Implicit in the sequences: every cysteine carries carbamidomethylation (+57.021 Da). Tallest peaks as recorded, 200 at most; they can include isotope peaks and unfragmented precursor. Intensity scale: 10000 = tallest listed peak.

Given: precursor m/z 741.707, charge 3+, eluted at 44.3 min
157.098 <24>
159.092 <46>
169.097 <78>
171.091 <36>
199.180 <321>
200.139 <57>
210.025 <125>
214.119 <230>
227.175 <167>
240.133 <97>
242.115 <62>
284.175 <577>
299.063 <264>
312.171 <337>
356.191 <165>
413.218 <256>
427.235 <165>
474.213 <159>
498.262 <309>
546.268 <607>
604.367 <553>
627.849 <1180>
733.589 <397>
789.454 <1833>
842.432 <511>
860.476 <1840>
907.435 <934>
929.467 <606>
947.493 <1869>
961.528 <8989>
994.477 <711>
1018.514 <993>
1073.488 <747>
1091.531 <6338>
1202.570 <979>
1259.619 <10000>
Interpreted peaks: 994.477 is y9; 1091.531 is y10; 546.268 is y10^2; 1259.619 is y12; 227.175 is b2; 200.139 is y2-H2O; 199.180 is a2; 169.097 is internal PA; 242.115 is internal PSG
Proposed sequence: ILYDTSGITPAPSGYFANHAK
ID confidence: high, 90%
Chemical formula: C102H151N25O31 | Calculated mass: 2222.1008 Da | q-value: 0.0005 | Source protein: Peptide ABC transporter, substrate-binding protein (CMN_01455, A0AAI8ZI38) | Position in protein: 452-472 | Observed mass: 2222.099 Da

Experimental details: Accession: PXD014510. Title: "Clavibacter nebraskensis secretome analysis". The sample comes from Clavibacter nebraskensis NCPPB 2581. Recorded for this sample: material: bacterial secretome; strain: DOAB232 (weakly aggressive); medium: tomato xylem sap (non-host). Proteins were digested with trypsin. Tandem mass spectra were obtained on Q Exactive.